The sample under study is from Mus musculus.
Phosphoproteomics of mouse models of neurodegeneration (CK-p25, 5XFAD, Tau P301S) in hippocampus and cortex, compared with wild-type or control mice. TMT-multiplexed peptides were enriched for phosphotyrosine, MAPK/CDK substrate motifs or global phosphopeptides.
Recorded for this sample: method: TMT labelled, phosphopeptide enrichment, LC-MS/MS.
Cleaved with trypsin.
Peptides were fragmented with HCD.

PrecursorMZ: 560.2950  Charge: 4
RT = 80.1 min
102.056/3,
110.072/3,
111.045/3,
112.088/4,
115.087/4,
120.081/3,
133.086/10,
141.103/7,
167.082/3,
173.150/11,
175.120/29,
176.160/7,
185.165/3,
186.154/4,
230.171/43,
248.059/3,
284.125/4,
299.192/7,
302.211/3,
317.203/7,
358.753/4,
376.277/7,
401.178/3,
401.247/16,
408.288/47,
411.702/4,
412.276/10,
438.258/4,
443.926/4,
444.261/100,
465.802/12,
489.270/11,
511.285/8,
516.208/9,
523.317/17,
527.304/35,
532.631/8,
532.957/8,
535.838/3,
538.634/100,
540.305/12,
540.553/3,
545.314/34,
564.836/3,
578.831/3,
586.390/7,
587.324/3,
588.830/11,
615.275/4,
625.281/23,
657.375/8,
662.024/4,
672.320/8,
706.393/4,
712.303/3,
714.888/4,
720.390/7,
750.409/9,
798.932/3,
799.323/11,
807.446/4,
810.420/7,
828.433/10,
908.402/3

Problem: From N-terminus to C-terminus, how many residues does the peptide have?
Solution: Residue count: 15.

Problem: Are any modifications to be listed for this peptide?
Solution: Yes, it carries a TMT 6/10/11-plex tag on the N-terminus, phosphorylation on S1 and a TMT 6/10/11-plex tag on K14.

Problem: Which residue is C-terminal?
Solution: Arginine, i.e. R.

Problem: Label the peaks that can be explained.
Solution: 102.06 Imm-E | 112.09 Imm-R-NH3 | 175.12 y1 | 230.17 cleaved tag | 284.13 int(DPA) | 302.21 y3 2+ | 358.75 y4 2+ | 401.18 int(DER) | 401.25 y8 3+ | 408.29 y5 2+ | 412.28 b2-H3PO4 | 444.26 y9 3+ | 465.80 y6 2+ | 516.21 int(DERD) | 523.32 y7 2+ | 527.30 b3-H3PO4 | 538.63 y12 3+ | 586.39 y3-NH3 | 625.28 b3 | 657.38 y9-NH3 2+ | 712.30 b10 2+ | 714.89 y10-NH3 2+ | 750.41 y11-NH3 2+ | 798.93 y12-NH3 2+ | 807.45 y12 2+ | 810.42 b6-H3PO4 | 908.40 b6

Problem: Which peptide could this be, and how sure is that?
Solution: [+229.1629]-S[+79.9663]LDPADERDDVLAK[+229.1629]R, secure

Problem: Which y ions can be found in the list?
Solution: y1, y3, y4, y5, y6, y7, y8, y9 and y12.

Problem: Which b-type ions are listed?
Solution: b3, b6 and b10.

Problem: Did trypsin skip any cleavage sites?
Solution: The sequence shows 2: after R8 and K14.